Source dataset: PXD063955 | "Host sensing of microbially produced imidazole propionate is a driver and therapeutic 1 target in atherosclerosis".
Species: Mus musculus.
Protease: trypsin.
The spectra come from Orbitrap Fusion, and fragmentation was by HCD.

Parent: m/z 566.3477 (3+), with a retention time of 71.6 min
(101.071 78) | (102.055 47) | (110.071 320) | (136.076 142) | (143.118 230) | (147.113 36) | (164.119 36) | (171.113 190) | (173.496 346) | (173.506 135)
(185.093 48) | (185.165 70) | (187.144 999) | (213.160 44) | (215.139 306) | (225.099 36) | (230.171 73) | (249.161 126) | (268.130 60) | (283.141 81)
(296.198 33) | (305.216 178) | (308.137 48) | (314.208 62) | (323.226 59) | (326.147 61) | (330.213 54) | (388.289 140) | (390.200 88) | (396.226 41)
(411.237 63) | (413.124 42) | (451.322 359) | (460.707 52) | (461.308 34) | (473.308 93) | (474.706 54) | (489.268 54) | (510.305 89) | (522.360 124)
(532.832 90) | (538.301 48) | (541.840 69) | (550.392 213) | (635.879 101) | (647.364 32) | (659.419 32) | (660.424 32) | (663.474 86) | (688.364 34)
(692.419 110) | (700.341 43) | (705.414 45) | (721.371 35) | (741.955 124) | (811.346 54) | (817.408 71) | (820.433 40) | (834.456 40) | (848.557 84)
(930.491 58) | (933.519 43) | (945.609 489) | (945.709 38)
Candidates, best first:
#1 TIVITSHPGQIVK[+304.2071] 0.99
Formula: C71[13C]7H134N18[15N]2O21; Calculated mass: 1696.0208 Da; Share of listed intensity explained: 57%; Cleavages seen: 9 of 12; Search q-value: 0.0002; Protein match: DnaJ homolog subfamily A member 1 (Dnaja1, P63037); Organism: Mus musculus
Peak labels:
(101.071 78) "immonium Q" | (102.055 47) "?" | (110.071 320) "immonium H" | (136.076 142) "?" | (143.118 230) "?" | (147.113 36) "?" | (164.119 36) "?" | (171.113 190) "?" | (173.496 346) "?" | (173.506 135) "?"
(185.093 48) "?" | (185.165 70) "int. IV-CO" | (187.144 999) "a2" | (213.160 44) "int. IV" | (215.139 306) "b2" | (225.099 36) "int. SH" | (230.171 73) "?" | (249.161 126) "?" | (268.130 60) "?" | (283.141 81) "int. PGQ"
(296.198 33) "b3-H2O" | (305.216 178) "cleaved tag" | (308.137 48) "int. TSH-H2O" | (314.208 62) "b3" | (323.226 59) "?" | (326.147 61) "int. TSH" | (330.213 54) "?" | (388.289 140) "?" | (390.200 88) "?" | (396.226 41) "int. PGQI"
(411.237 63) "?" | (413.124 42) "?" | (451.322 359) "y1" | (460.707 52) "?" | (461.308 34) "?" | (473.308 93) "y6²⁺" | (474.706 54) "?" | (489.268 54) "?" | (510.305 89) "?" | (522.360 124) "?"
(532.832 90) "?" | (538.301 48) "?" | (541.840 69) "y7²⁺" | (550.392 213) "y2" | (635.879 101) "y9²⁺" | (647.364 32) "?" | (659.419 32) "?" | (660.424 32) "?" | (663.474 86) "y3" | (688.364 34) "?"
(692.419 110) "y10²⁺" | (700.341 43) "?" | (705.414 45) "?" | (721.371 35) "?" | (741.955 124) "y11²⁺" | (811.346 54) "?" | (817.408 71) "?" | (820.433 40) "?" | (834.456 40) "?" | (848.557 84) "y5"
(930.491 58) "?" | (933.519 43) "?" | (945.609 489) "y6" | (945.709 38) "?"